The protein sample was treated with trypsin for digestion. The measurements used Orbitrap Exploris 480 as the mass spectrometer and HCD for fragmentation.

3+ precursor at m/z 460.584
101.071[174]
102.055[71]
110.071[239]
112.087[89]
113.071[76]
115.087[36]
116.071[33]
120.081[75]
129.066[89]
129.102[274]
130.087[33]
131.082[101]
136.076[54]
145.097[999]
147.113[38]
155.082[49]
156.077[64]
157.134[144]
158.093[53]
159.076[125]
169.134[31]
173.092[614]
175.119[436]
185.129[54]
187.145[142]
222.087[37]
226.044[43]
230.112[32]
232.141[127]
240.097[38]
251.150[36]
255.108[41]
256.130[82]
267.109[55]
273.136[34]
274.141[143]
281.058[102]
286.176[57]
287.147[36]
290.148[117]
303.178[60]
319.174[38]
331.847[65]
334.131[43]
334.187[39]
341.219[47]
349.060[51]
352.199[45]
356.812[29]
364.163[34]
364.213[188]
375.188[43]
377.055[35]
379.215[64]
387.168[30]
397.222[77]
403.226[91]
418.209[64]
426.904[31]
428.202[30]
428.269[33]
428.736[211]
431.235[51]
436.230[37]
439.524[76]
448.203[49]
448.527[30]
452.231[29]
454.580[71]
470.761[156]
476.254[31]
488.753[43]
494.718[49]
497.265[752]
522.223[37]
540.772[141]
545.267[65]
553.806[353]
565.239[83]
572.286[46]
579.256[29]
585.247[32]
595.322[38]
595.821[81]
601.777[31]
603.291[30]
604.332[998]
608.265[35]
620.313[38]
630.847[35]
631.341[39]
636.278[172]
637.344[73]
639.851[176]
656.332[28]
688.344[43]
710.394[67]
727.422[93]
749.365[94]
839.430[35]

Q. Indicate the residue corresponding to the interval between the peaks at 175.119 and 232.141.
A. The two peaks differ by 57.022; this matches glycine (G), residue mass 57.021.

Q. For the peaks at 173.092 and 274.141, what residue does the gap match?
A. The separation is 101.049, consistent with threonine (T) at residue mass 101.048.

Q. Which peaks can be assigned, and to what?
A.
immonium E: 102.055
immonium H: 110.071
immonium R-17: 112.087
a2: 145.097
b2-18: 155.082
y1-17: 158.093
b2: 173.092
y1: 175.119
y2: 232.141
internal LH: 251.150
b3-18: 256.130
internal HE: 267.109
b3: 274.141
internal ATL: 286.176
internal TLH-18: 334.187
internal TLH: 352.199
internal HEP: 364.163
y6^2: 364.213
y10^3: 403.226
y11^3: 426.904
y7^2: 428.736
prec-18^3: 454.580
y8-17^2: 488.753
y8^2: 497.265
y9^2: 553.806
y10-18^2: 595.322
y10-17^2: 595.821
y10^2: 604.332
y11-18^2: 630.847
y11-17^2: 631.341
y11^2: 639.851
y6-17: 710.394
y6: 727.422
y7-17: 839.430

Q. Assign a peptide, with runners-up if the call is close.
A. TATLHEPIREGR - 99%